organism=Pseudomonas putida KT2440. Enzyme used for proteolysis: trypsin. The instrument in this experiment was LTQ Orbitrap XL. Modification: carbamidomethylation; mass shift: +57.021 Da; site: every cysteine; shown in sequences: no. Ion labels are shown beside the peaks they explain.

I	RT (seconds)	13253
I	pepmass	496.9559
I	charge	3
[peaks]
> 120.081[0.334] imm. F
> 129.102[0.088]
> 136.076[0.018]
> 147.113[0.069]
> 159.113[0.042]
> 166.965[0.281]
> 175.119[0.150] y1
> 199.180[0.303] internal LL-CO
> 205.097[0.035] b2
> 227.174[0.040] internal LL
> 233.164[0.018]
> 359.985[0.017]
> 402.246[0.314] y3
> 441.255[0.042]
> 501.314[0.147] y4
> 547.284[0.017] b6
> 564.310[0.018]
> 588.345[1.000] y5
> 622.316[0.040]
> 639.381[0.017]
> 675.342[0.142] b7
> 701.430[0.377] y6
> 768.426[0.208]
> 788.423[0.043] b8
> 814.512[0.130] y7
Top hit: FGLSAAQLLSVVQR
Assignment confidence: possible, 50%
Other contenders: FGLSAAQLISVVQR - possible, 50%
Mass alone cannot separate the I and L versions.